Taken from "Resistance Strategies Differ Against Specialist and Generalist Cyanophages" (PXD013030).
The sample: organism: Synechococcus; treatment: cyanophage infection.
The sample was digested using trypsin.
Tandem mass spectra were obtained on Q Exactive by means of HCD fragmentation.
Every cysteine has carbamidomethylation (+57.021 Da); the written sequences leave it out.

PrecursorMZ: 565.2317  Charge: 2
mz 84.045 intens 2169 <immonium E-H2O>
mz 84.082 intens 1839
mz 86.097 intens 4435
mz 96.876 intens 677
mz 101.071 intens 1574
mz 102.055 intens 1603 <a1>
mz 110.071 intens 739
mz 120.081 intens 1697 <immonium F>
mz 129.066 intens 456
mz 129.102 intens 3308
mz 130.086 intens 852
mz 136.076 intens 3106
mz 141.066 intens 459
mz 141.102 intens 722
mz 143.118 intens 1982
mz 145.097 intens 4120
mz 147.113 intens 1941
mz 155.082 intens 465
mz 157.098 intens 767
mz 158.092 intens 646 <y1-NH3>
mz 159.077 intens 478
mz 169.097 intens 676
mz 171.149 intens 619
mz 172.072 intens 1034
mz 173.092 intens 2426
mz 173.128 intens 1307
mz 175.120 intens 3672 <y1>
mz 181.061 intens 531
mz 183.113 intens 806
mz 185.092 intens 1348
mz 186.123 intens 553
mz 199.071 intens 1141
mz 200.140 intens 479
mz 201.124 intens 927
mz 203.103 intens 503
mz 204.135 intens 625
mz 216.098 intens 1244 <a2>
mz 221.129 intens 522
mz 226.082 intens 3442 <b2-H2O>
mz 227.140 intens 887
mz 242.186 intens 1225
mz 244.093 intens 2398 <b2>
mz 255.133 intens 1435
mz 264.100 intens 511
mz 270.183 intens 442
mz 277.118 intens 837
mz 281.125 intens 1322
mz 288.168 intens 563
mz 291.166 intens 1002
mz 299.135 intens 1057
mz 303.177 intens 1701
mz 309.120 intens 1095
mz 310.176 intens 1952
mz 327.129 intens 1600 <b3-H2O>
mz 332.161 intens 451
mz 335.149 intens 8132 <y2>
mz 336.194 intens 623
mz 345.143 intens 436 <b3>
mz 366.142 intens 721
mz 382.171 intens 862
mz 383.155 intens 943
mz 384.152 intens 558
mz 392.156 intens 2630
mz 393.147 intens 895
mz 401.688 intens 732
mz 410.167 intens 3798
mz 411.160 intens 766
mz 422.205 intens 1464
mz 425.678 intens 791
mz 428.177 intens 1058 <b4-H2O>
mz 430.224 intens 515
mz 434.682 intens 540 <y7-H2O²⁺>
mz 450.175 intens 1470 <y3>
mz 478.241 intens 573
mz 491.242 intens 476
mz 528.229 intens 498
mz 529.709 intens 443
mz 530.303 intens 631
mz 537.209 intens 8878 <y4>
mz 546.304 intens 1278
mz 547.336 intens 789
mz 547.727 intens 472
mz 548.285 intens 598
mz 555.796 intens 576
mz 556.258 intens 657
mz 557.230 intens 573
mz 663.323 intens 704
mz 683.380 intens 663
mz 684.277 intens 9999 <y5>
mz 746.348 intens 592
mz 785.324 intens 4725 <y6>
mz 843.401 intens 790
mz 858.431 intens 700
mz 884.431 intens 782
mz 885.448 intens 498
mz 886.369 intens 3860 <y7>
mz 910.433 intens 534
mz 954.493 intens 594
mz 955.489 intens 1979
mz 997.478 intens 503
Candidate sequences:
1. ENTTFSDCR (0.99)
Calculated monoisotopic mass: 1128.4506 Da | Matched intensity: 40% | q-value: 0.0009 | Residues whose order the peaks leave open: E1-N2